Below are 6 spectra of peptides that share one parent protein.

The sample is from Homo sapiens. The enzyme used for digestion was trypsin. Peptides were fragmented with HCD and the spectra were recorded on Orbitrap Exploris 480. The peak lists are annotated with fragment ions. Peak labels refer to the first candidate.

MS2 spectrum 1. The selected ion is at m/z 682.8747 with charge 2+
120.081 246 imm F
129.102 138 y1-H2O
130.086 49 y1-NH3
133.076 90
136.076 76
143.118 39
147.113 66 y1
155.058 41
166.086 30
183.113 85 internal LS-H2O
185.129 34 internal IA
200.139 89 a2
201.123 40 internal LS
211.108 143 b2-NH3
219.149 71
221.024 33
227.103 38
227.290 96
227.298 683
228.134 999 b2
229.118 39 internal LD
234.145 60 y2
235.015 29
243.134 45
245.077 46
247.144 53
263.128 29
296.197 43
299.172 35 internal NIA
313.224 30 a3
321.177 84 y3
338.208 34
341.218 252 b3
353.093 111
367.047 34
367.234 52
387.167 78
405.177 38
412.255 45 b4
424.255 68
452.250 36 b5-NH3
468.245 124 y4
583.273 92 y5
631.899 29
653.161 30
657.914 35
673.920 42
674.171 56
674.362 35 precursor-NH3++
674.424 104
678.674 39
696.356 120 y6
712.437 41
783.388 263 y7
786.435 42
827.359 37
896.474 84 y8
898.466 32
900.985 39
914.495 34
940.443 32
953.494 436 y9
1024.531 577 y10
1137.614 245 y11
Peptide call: LNIAGLSLDFSSK
Match probability: 99%
Alternative assignments: none close

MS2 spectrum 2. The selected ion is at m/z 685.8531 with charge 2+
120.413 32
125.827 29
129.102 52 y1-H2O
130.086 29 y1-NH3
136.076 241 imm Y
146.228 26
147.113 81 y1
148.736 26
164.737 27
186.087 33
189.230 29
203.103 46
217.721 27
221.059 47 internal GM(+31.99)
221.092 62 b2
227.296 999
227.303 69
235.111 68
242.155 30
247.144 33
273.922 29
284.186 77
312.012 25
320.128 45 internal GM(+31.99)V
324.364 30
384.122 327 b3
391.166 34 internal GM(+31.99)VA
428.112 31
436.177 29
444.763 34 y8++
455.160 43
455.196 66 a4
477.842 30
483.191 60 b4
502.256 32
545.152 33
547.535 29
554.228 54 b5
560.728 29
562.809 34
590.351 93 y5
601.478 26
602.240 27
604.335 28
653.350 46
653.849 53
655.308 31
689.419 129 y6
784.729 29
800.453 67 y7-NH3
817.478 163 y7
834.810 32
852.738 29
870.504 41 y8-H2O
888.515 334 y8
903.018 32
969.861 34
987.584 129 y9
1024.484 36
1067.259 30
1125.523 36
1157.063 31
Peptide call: YGM(+31.99)VAQVTQTLK
Match probability: 90%
Alternative assignments: none close

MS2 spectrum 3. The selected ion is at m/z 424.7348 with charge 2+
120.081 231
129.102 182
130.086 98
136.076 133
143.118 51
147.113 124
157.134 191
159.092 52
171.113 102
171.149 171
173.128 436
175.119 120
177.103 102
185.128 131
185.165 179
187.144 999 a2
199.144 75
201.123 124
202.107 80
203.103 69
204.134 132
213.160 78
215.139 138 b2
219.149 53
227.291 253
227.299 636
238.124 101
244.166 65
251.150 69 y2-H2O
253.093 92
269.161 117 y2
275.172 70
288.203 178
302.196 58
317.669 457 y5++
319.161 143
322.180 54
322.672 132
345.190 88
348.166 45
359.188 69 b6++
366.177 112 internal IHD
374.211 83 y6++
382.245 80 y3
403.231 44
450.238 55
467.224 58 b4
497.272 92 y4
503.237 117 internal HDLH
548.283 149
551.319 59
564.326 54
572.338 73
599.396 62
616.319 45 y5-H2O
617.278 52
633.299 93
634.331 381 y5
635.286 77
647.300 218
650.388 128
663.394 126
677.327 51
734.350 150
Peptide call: TIHDLHL
Match probability: 99%
Alternative assignments: none close

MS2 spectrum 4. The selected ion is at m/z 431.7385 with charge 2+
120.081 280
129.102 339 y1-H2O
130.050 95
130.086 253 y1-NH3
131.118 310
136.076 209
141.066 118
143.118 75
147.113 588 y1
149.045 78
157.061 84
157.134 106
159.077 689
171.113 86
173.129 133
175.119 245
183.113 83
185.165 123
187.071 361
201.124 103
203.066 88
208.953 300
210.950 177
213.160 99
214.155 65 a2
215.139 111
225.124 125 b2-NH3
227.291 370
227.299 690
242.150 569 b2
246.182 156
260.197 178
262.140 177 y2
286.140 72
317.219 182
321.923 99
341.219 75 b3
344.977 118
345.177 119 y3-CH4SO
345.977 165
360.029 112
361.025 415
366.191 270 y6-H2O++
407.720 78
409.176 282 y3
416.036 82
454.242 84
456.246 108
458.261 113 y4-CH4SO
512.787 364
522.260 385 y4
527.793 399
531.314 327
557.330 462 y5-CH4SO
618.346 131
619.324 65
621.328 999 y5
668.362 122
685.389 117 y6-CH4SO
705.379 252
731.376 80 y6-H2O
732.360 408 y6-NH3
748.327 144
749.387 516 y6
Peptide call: IQVLM(+15.99)DK
Match probability: 99%
Alternative assignments: none close

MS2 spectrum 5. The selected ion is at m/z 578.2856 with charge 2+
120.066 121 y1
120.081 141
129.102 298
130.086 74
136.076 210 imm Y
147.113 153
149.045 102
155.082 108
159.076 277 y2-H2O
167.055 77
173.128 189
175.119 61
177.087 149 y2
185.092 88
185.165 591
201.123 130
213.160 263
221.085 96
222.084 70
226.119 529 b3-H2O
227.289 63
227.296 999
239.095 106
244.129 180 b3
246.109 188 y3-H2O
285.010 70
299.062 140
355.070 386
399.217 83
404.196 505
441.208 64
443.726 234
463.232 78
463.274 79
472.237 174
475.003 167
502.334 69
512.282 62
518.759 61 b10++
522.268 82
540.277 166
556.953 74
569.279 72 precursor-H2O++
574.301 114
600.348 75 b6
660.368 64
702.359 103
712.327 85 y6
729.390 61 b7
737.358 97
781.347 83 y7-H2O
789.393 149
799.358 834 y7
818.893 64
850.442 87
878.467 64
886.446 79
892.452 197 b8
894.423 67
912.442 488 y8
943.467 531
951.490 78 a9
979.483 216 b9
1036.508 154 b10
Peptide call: GSVLSREYSGT
Match probability: 99%
Alternative assignments: none close

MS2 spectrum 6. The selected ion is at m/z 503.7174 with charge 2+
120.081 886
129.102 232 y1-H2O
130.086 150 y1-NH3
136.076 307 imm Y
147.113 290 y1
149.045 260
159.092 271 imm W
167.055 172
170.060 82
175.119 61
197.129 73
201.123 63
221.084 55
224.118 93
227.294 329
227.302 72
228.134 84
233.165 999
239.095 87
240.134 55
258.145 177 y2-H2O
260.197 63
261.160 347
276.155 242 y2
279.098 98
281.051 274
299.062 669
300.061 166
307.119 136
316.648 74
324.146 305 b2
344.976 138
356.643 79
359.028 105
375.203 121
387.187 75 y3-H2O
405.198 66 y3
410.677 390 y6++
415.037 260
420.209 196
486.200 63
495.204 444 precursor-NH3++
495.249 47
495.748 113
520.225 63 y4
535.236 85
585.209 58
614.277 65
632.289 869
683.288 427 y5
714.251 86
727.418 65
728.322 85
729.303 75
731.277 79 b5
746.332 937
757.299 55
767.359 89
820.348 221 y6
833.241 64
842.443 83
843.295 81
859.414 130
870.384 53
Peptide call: WHYDEEK
Match probability: 99%
Alternative assignments: none close

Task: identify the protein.
Apolipoprotein B-100 (APOB, P04114).